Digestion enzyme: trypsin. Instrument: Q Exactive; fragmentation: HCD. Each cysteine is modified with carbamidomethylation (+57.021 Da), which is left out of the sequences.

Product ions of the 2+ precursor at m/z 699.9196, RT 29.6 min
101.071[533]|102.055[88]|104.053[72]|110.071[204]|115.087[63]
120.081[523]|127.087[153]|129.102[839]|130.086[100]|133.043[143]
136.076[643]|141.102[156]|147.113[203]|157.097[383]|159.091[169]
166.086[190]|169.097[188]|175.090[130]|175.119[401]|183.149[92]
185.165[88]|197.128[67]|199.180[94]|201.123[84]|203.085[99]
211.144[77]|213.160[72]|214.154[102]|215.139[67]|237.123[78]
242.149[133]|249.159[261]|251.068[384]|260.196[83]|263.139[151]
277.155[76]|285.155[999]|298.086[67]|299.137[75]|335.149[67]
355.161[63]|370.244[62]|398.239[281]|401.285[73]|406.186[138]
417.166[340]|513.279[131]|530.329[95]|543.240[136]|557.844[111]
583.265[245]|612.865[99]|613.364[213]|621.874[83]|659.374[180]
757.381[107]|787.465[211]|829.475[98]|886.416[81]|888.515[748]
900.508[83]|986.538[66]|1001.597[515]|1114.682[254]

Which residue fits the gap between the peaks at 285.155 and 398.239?
A gap of 113.084 fits leucine or isoleucine (L/I), residue mass 113.084.

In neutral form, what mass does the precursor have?
M = (m/z − 1.00728) × 2 = 1397.825 Da.

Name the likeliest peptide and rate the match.
GVQLITKEELIR
Certainty: almost certain, 99%
Lower-ranked matches: none

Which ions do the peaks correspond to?
y(1) +R 175.119, y(3) +LI 401.285, y(4) +E 530.329, y(5) +E 659.374, y(6) +K 787.465, y(7) +T 888.515, y(8) +I 1001.597, y(9) +L 1114.682, y(9)^2 557.844, y(10)^2 +Q 621.874, b(2) +GV 157.097, b(3) +Q 285.155, b(4) +L 398.239, b(11)^2 612.865, y(10)-17^2 613.364, a(2) 129.102, a(4) 370.244, internal IT-18 197.128, internal QL-28 214.154, internal IT 215.139, internal QL 242.149, immonium Q 101.071, immonium E 102.055

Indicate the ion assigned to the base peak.
At m/z 285.155 the ion is b(3), which denotes the first 3 residues (GVQ), charge 1+.

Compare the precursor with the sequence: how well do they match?
Calculation gives m/z 699.9194, hence an error of +0.3 ppm.